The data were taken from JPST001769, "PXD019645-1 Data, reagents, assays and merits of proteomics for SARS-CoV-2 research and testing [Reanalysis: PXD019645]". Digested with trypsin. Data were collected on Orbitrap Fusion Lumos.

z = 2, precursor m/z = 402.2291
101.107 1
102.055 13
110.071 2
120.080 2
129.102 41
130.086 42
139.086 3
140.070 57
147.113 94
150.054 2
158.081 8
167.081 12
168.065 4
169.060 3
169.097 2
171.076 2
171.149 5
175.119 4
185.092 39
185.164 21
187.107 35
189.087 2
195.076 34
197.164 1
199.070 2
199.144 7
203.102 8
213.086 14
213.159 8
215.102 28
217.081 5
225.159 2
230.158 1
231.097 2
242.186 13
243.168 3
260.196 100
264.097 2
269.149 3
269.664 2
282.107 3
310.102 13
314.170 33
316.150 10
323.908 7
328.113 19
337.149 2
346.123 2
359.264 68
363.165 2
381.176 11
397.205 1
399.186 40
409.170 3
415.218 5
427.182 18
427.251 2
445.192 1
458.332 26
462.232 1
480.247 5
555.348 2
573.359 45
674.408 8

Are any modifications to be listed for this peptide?
None.

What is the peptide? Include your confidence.
  ETDVVLK (confidence 99%)

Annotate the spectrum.
147.113 (y1 +K) | 260.196 (y2 +L) | 359.264 (y3 +V) | 458.332 (y4 +V) | 573.359 (y5 +D) | 674.408 (y6 +T) | 231.097 (b2 +ET) | 346.123 (b3 +D) | 445.192 (b4 +V) | 129.102 (y1-H2O) | 130.086 (y1-NH3) | 242.186 (y2-H2O) | 243.168 (y2-NH3) | 555.348 (y5-H2O) | 213.086 (b2-H2O) | 328.113 (b3-H2O) | 427.182 (b4-H2O) | 102.055 (a1) | 203.102 (a2) | 171.149 (int(VV-CO)) | 185.164 (int(VL-CO)) | 187.107 (int(DV-CO)) | 189.087 (int(TD-CO)) | 199.070 (int(TD-H2O)) | 199.144 (int(VV)) | 213.159 (int(VL)) | 215.102 (int(DV)) | 217.081 (int(TD)) | 314.170 (int(DVV)) | 316.150 (int(TDV)) | 415.218 (int(TDVV)) | 427.251 (int(DVVL)) | 101.107 (immonium K)

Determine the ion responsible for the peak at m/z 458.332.
The ion observed at m/z 458.332 is y4. It represents the last 4 residues (VVLK), charge 1+.